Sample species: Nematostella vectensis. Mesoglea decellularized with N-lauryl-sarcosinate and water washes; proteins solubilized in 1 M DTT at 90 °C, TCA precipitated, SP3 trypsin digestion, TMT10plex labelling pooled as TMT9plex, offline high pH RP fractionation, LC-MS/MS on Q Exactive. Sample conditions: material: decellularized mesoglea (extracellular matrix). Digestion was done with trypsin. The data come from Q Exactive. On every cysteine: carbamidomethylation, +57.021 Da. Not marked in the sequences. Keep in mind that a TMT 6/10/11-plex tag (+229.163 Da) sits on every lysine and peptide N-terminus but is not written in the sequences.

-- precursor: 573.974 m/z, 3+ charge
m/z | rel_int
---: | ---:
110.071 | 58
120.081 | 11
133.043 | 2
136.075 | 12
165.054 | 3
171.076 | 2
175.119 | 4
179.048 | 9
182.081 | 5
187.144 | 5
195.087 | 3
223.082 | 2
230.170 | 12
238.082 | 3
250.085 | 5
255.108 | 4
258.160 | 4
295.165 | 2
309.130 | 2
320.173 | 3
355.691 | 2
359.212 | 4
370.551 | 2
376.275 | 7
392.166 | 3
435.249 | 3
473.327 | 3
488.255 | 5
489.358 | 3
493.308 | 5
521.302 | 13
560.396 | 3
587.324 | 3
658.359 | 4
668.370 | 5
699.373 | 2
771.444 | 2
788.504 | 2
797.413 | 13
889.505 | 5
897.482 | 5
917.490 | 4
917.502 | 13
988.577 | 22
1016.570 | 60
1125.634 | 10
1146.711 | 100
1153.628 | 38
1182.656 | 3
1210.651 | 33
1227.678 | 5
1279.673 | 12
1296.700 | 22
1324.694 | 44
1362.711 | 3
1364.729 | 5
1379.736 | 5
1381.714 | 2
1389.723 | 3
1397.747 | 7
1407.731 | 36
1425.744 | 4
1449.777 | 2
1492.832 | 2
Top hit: ERPAYAVHGNTLY
Confidence: secure
Molecular formula: C75[13C]4H119N20[15N]O22
Theoretical neutral mass: 1718.8943 Da
Share of listed intensity explained: 59%
Bonds covered: 9 of 12
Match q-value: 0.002
Organism: Nematostella vectensis
Order not fixed by the main ion series: P3-A6
Assigned peaks: 110.071 [imm(H)], 136.075 [imm(Y)], 182.081 [y1], 195.087 [int. HG], 230.170 [cleaved tag], 258.160 [b2++], 295.165 [y2], 309.130 [int. HGN], 359.212 [b1], 889.505 [a6], 917.502 [b6], 988.577 [a7], 1016.570 [b7], 1125.634 [a8], 1153.628 [b8], 1182.656 [a9], 1210.651 [b9], 1296.700 [a10], 1324.694 [b10], 1397.747 [a11], 1407.731 [b11-H2O], 1425.744 [b11]